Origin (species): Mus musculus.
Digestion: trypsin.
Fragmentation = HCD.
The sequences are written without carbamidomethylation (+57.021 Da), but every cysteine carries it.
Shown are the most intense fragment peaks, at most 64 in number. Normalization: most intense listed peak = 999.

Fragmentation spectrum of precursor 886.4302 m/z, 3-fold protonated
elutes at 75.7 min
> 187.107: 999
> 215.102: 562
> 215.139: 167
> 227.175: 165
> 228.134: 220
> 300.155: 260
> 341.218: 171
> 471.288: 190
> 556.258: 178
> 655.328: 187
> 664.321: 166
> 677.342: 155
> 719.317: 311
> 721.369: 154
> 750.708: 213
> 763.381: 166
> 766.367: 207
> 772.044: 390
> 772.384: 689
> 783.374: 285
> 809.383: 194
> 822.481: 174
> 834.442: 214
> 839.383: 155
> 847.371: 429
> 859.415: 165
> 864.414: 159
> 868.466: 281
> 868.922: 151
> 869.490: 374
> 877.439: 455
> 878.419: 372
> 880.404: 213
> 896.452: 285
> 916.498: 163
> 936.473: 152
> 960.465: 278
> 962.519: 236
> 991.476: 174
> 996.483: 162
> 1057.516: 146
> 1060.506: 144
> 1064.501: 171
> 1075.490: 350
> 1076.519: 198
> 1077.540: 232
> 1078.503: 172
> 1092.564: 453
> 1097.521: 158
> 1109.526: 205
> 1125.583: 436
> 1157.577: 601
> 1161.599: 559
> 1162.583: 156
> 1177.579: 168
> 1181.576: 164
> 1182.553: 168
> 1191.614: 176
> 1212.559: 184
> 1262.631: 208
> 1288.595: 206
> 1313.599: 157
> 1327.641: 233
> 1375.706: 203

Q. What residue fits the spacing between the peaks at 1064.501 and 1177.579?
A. The interval measures 113.078 and matches leucine or isoleucine (L/I), residue mass 113.084.

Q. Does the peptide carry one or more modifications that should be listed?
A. Yes, namely oxidation on M20.

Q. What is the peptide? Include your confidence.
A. DVEPPEHFILKNYDIQYFSM[Oxidation]R (near certain)

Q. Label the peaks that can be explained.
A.
ion	m/z
a2+	187.107
y18+++ isotope	772.384
y18++	1157.577
b2+	215.102
y6+	847.371
y18+++	772.044
y8+	1075.490
y5+	719.317
b13-NH3++	783.374
y7+	960.465
y20-H2O++	1262.631
y10-CH4SO+	1288.595
y4+	556.258
b9+	1064.501
b10+	1177.579
internal PPEHFI	721.369
y16++	1060.506